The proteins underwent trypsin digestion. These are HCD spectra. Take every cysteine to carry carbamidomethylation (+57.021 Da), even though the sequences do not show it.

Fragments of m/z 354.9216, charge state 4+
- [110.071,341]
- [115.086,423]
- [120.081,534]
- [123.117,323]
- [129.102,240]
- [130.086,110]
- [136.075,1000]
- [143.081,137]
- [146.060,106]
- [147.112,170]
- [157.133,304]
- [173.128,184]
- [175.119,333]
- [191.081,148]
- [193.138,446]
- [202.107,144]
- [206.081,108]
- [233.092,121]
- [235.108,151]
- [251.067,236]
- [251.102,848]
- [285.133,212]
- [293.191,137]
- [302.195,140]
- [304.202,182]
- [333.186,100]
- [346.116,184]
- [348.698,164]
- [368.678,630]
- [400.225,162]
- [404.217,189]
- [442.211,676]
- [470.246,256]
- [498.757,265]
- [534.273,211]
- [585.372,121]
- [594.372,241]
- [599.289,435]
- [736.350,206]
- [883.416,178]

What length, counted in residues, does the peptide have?
Length: 12 residues.

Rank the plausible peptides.
DYAAIFHEHTGR, 99%

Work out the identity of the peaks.
- 110.071: immonium H
- 115.086: internal-AA-CO
- 120.081: immonium F
- 136.075: immonium Y
- 143.081: internal-AA
- 175.119: y1+
- 235.108: internal-YA
- 251.102: a2+
- 285.133: internal-FH
- 333.186: y3+
- 368.678: y6++
- 442.211: y7++
- 470.246: y4+
- 498.757: y8++
- 534.273: y9++
- 599.289: y5+
- 736.350: y6+
- 883.416: y7+

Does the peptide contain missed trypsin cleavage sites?
There are none.

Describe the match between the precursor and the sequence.
Computed m/z 354.9218, giving -0.6 ppm error.

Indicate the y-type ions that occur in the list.
y1, y3, y4, y5, y6, y7, y8 and y9.

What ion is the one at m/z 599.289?
It is y5+ at m/z 599.289: the last 5 residues (EHTGR), charge 1+.